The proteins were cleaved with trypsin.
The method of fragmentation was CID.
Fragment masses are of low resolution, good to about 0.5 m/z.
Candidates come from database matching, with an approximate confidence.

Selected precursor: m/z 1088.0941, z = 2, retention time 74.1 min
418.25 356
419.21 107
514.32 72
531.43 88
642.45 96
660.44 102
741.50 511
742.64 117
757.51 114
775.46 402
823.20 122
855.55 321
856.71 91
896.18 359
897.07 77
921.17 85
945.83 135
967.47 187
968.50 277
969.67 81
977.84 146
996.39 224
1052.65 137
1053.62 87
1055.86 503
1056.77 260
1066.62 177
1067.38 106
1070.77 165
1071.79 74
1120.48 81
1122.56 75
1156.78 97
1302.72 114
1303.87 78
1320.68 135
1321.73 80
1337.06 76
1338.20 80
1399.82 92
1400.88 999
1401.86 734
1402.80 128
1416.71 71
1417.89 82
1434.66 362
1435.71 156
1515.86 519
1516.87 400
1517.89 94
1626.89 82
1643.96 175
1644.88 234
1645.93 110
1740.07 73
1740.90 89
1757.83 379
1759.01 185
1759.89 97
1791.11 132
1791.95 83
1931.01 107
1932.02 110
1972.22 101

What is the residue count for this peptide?
Number of residues: 20.

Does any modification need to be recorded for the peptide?
Modified: yes (oxidation on M9).

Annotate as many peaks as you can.
1400.88 y13+, 1401.86 y13+ isotope, 1515.86 y14+, 741.50 y7+, 1055.86 y10+, 775.46 b7+, 1516.87 y14+ isotope, 1757.83 b16+, 1434.66 b13+, 896.18 y16++, 418.25 y4+, 855.55 y8+, 968.50 y9+, 1056.77 y10+ isotope, 1644.88 b15+, 996.39 y18++, 1759.01 b16+ isotope, 1643.96 y15+, 1435.71 b13+ isotope, 945.83 y17++, 1320.68 b12+, 1791.11 y16+, 742.64 y7+ isotope, 757.51 b7-H2O+, 1302.72 b12-H2O+, 1645.93 b15+ isotope, 419.21 y4+ isotope, 660.44 b6+, 1972.22 b18+, 1156.78 y11+, 642.45 b6-H2O+, 856.71 y8+ isotope, 1740.90 b16-NH3+, 531.43 y5+, 1791.95 y16+ isotope, 1626.89 b15-H2O+ or y15-NH3+, 969.67 y9+ isotope, 1120.48 b10+, 1321.73 b12+ isotope, 1740.07 b16-H2O+, 1416.71 b13-H2O+

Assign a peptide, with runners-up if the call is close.
IATVFQDPM[Oxidation]TSLNPIITIGK (prob. 0.99)

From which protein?
Oligopeptide transport system ATP-binding protein (SAMN02745229_00300, A0A1M5QFY1, Butyrivibrio fibrisolvens), residues 330 to 349.

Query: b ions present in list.
b6, b7, b10, b12, b13, b15, b16 and b18.

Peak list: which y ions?
y4, y5, y7, y8, y9, y10, y11, y13, y14, y15, y16, y17 and y18.

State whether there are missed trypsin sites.
None present.